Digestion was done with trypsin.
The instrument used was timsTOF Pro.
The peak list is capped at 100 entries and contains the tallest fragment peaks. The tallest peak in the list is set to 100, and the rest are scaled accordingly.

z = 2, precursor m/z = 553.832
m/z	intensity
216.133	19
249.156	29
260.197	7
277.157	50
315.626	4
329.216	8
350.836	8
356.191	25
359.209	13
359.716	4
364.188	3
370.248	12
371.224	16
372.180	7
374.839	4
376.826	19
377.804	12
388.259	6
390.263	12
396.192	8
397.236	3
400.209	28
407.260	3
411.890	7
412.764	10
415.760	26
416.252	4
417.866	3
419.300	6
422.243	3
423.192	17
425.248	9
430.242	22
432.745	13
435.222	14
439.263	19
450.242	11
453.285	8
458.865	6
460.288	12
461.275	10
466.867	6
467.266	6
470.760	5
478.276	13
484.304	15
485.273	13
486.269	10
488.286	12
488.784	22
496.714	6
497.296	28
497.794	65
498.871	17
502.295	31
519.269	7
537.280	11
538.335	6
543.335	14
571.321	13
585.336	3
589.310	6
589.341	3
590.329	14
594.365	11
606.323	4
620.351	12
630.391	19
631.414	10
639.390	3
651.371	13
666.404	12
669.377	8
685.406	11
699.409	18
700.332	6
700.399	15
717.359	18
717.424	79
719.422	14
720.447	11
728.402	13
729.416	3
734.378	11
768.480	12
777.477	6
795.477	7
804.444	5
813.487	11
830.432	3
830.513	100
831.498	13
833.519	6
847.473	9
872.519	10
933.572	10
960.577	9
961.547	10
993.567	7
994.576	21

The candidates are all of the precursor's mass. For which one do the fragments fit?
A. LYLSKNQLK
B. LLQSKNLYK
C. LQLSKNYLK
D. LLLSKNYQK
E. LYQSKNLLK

A, sequence LYLSKNQLK. The matched b and y ions number 12 for A, 2 for B, 4 for C, 2 for D and 9 for E.

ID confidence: almost certain
Fragment assignments:
  249.156 a(2)
  260.197 y(2)
  277.157 b(2)
  364.188 int YLS
  370.248 y(3)-H2O
  371.224 y(3)-NH3
  388.259 y(3)
  415.760 y(7)++
  485.273 y(4)-NH3
  488.286 y(8)-H2O++
  488.784 y(8)-NH3++
  497.296 y(8)++
  502.295 y(4)
  630.391 y(5)
  699.409 y(6)-H2O
  700.399 y(6)-NH3
  717.424 y(6)
  719.422 b(6)
  813.487 y(7)-NH3
  830.432 b(7)-NH3
  830.513 y(7)
  847.473 b(7)
  993.567 y(8)